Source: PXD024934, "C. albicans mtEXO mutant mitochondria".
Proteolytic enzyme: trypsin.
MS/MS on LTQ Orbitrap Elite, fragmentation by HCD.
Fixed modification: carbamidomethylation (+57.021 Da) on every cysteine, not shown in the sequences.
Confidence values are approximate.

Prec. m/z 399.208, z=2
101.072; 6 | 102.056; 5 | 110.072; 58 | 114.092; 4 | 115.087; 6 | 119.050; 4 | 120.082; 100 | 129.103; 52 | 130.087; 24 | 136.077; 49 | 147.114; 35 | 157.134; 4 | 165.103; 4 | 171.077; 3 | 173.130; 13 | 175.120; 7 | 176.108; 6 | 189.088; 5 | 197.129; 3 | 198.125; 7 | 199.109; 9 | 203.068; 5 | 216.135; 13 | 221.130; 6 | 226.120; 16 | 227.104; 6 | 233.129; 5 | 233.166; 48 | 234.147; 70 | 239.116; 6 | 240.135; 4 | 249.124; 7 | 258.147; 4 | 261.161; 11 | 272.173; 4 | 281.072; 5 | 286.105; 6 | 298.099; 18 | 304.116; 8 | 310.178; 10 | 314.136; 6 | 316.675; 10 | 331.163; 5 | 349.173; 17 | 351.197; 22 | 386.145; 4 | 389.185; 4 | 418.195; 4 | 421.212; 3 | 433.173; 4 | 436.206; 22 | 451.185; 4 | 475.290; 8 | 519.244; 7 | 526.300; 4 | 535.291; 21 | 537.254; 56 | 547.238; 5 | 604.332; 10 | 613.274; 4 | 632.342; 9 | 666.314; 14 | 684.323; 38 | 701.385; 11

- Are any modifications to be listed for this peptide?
  No, there is none to report.

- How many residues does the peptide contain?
  7 residues in total.

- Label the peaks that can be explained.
  immonium F at 120.082, y1-H2O at 129.103, y1-NH3 at 130.087, y1 at 147.114, int(TS-H2O) at 171.077, int(TS) at 189.088, int(SD) at 203.068, y2-H2O at 216.135, int(FT-CO) at 221.130, a2 at 233.166, y2 at 234.147, int(FT) at 249.124, b2 at 261.161, int(TSD-H2O) at 286.105, int(TSD) at 304.116, y3-H2O at 331.163, y3 at 349.173, y4-H2O at 418.195, y4 at 436.206, int(FTSD) at 451.185, y5-H2O at 519.244, y5 at 537.254, y6-H2O at 666.314, y6 at 684.323

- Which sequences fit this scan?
  IFTSDSK (confidence 99%)

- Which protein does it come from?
  Uncharacterized protein (CAALFM_C602330WA, A0A1D8PPV6), residues 13 to 19.

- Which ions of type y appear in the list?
  y1, y2, y3, y4, y5 and y6.

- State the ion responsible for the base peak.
  That peak, m/z 120.082, is immonium F: the immonium ion of phenylalanine.

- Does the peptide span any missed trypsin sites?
  Missed sites: 0.